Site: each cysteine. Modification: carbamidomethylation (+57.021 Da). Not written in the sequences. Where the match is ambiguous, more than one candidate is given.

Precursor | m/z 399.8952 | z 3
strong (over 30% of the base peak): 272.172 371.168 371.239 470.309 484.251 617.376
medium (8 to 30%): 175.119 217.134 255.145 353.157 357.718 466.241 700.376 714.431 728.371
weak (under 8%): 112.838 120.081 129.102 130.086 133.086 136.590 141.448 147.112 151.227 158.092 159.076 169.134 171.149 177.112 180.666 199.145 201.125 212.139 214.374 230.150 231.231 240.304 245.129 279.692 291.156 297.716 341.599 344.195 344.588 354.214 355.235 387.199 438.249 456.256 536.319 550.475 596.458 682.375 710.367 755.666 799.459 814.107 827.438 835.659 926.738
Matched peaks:
mz,ion
175.119,y1
272.172,y2
136.590,y2²⁺
371.239,y3
470.309,y4
617.376,y5
714.431,y6
357.718,y6²⁺
371.168,b3
484.251,b4
291.156,b5²⁺
728.371,b6
827.438,b7
158.092,y1-NH3
255.145,y2-NH3
354.214,y3-NH3
353.157,b3-H2O
466.241,b4-H2O
710.367,b6-H2O
456.256,a4
700.376,a6
171.149,internal-VV-CO
199.145,internal-VV
217.134,internal-PF-CO
245.129,internal-PF
344.195,internal-PFV
120.081,F immonium
Match: [Acetyl]-RGDLPFVVPR - secure, 99%
PTMs: acetylation on the N-terminus
Monoisotopic mass: 1196.6666 Da
Matched intensity: 90%
Order not fixed by the main ion series: R1-D3

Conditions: Sample origin: Homo sapiens. Proteins were subjected to digestion with trypsin. The peptide ions were fragmented by HCD.